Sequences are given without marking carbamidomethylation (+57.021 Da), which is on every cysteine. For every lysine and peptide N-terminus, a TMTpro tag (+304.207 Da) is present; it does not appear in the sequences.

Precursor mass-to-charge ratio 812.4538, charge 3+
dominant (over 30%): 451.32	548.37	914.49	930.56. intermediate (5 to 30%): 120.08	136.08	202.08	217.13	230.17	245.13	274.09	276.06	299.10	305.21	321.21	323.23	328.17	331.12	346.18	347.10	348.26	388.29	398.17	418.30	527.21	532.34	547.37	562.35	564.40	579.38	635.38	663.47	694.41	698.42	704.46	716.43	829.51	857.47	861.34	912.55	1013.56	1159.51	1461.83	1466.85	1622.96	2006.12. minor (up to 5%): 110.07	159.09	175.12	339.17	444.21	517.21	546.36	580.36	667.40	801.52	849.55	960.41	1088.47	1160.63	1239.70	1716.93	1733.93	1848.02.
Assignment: LNPSLTPFTFVGYDQK
Certainty: 99%
Other contenders: none close
Mods: only the fixed ones
Monoisotopic mass: 2434.3393 Da
Bonds covered: 12 of 15
Peak labels:
ion	m/z
F immonium	120.08
Y immonium	136.08
internal PF-CO	217.13
internal PF	245.13
cleaved tag	305.21
internal TPF-H2O	328.17
internal TPF	346.18
b1	418.30
y1	451.32
b2	532.34
y2-NH3	562.35
y2	579.38
y3	694.41
b4-H2O	698.42
b4	716.43
a5	801.52
b5	829.51
y4	857.47
b6-H2O	912.55
y5	914.49
b6	930.56
y6	1013.56
y7	1160.63

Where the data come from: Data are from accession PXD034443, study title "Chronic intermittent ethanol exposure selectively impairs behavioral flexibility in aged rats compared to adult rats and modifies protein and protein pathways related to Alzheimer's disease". The sample is from Rattus norvegicus. The sample: material: hippocampus; time: young adult (8 weeks old at start); tmt mix: ethanol gavage and water gavage rats; fraction: 19. Digestion of the proteins employed trypsin. Recorded on Q Exactive HF.